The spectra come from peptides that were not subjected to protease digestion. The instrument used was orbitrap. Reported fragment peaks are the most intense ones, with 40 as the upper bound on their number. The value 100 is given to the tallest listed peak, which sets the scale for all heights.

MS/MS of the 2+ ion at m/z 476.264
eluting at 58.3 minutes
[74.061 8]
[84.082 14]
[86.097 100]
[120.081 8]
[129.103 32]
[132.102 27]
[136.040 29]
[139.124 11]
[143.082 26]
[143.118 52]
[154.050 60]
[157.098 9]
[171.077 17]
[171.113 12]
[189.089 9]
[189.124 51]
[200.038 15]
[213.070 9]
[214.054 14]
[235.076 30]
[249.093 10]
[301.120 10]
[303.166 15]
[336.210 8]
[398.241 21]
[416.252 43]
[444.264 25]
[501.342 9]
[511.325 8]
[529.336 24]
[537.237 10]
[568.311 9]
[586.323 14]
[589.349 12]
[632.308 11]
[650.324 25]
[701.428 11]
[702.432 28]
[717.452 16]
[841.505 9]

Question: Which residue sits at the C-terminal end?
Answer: L/I (leucine or isoleucine).

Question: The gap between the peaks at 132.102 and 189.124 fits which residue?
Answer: For a gap of 57.022, the match is glycine (G), with residue mass 57.021.

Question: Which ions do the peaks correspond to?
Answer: 84.08 = K-NH3 immonium, 86.10 = L/I immonium, 132.10 = y1, 171.08 = b2-CH4SO, 171.11 = y2-H2O, 189.12 = y2, 235.08 = b2, 303.17 = internal-SSK, 416.25 = internal-SSKI, 444.26 = precursor-CH4SO 2+, 537.24 = b5, 586.32 = b6-CH4SO, 632.31 = b6-H2O, 650.32 = b6, 717.45 = y7

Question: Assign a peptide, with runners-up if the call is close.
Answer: SM[Oxidation]SSKIIGI
How sure: 99%